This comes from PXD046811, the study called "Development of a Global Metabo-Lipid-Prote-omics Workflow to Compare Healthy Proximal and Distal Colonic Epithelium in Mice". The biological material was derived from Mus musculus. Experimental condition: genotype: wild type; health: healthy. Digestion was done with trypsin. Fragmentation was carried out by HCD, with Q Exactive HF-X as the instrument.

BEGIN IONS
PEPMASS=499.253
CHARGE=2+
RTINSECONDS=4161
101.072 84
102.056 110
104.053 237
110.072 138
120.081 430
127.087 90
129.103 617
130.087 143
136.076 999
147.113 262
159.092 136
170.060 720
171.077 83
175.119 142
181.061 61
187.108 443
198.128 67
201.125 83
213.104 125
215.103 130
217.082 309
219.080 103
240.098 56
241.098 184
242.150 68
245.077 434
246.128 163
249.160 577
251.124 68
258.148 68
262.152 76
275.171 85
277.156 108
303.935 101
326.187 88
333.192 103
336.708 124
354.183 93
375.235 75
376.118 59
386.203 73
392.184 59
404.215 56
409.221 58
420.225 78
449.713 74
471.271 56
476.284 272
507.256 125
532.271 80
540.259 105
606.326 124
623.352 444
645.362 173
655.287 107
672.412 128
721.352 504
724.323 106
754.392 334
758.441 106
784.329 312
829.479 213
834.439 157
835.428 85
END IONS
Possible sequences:
#1 YLDVSSWK 99%
PTMs: none
Formula: C47H68N10O14
Calculated monoisotopic mass: 996.4916 Da
Matched intensity: 34%
Cleavages seen: 7 of 7
Protein's organism: Mus musculus
Measured neutral mass: 996.491 Da
Labelled peaks:
129.103 → y1-18
130.087 → y1-17
136.076 → immonium Y
147.113 → y1
159.092 → immonium W
249.160 → a2
277.156 → b2
333.192 → y2
392.184 → b3
420.225 → y3
507.256 → y4
606.326 → y5
721.352 → y6
834.439 → y7
Apparently also in the isolation window: DEMFTLSR [z=2] - y1 175.119, b2 245.077, y2 262.152, y3 375.235, b3 376.118, y4 476.284, y5 623.352, y6 754.392